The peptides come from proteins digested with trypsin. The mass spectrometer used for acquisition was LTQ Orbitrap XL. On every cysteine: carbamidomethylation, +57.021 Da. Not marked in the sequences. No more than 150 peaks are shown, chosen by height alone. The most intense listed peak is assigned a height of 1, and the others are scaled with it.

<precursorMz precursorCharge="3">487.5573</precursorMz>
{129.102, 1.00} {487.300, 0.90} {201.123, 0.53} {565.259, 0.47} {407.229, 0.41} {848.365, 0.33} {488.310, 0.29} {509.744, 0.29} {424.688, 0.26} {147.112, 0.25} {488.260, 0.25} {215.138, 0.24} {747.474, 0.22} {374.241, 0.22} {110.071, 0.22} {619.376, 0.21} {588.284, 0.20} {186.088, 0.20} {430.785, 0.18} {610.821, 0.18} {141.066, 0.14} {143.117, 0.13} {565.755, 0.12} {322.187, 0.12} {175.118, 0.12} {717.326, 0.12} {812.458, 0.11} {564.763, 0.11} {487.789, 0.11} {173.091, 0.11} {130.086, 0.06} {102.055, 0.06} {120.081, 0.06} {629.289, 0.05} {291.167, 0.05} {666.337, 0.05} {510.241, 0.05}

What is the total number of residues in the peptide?
The peptide has 13 residues.

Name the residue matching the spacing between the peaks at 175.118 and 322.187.
It works out to 147.069, which fits phenylalanine (F) (residue mass 147.068).

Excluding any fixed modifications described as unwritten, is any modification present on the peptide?
None.

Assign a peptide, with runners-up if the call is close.
GGAEQGIMEHEFR
How sure: 0.99

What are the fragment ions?
y1	175.118
y2	322.187
y4	588.284
y5	717.326
y6	848.365
y6^2	424.688
y8^2	509.744
b3	186.088
y9-18^2	564.763
y9-17^2	565.259
y10-18^2	629.289
imm. E	102.055
imm. H	110.071
imm. F	120.081
y8^2 isotope	510.241
y9-17^2 isotope	565.755